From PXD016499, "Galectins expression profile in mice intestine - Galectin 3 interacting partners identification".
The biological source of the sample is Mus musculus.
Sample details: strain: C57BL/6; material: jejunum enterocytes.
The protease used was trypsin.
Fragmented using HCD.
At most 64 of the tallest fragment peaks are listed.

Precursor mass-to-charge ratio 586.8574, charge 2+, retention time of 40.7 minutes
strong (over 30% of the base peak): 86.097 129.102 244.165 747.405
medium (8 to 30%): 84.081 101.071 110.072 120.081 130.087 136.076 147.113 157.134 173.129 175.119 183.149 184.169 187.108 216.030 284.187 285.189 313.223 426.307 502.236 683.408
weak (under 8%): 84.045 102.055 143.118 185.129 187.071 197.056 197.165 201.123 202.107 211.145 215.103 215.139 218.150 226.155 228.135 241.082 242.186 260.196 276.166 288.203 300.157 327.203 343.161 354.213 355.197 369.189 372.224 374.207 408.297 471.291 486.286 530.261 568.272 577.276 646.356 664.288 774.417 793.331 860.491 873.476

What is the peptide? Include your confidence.
ALKIPAM[Oxidation]TIAK
Estimated probability: 0.99

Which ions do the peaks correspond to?
147.11 y1, 218.15 y2, 747.41 y7, 374.21 y7^2+, 860.49 y8, 185.13 b2, 313.22 b3, 426.31 b4, 129.10 y1-18, 130.09 y1-17, 201.12 y2-17, 683.41 y7-64, 486.29 y9-17^2+, 408.30 b4-18, 157.13 a2, 530.26 PAM[Oxidation]TI internal, 84.08 imm(K-17), 86.10 imm(L/I)

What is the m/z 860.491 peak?
The signal at m/z 860.491 corresponds to y8, namely the last 8 residues (IPAMTIAK), charge 1+.

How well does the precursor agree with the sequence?
+0.3 ppm, based on a calculated m/z of 586.8572.

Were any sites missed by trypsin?
Count: 1. Location: after K3.